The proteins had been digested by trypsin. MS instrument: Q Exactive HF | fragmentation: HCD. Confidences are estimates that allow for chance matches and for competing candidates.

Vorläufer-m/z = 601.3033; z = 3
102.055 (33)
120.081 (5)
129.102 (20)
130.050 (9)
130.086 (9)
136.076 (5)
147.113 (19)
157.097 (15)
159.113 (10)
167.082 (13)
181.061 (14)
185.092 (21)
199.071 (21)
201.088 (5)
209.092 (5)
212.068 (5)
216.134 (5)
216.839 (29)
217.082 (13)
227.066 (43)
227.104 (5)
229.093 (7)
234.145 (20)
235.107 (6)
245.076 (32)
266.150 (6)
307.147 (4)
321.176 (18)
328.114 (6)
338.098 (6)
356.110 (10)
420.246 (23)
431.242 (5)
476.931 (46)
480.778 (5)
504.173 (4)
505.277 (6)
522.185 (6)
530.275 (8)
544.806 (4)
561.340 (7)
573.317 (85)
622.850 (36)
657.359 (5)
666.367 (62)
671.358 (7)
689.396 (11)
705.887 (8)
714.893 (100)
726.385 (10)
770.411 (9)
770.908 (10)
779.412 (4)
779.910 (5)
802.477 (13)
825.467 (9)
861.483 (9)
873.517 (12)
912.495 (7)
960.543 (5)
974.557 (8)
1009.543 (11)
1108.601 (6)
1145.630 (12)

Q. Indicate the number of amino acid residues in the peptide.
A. Number of residues: 17.

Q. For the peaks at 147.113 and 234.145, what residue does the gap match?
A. Spacing 87.032 -> serine (S), residue mass 87.032.

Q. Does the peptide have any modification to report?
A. No modifications to list.

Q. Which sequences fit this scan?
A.
#1 EDEPSVGQVARVDVSSK (confidence 99%)

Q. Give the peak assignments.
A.
714.893,y14++
573.317,y11++
666.367,y13++
476.931,y14+++
227.066,b2-H2O
622.850,y12++
102.055,a1
245.076,b2
420.246,y4
185.092,int. PS
129.102,y1-H2O
234.145,y2
147.113,y1
321.176,y3
157.097,int. VG
167.082,int. PS-H2O
217.082,a2
1145.630,y11
770.908,y15-NH3++
356.110,b3-H2O
861.483,y8
770.411,y15-H2O++
130.086,y1-NH3
705.887,y14-H2O++
960.543,y9
209.092,int. EP-H2O
657.359,y13-H2O++
480.778,y9++
431.242,y8++
216.134,y2-H2O
779.910,y15++ 13C
227.104,int. EP
779.412,y15++
544.806,y10++
Another precursor seems to contribute: NNTALQSVSLR, 2+, precursor 601.83. Ions: b2 229.093, y6 689.396, y7 802.477, y8 873.517, y9 974.557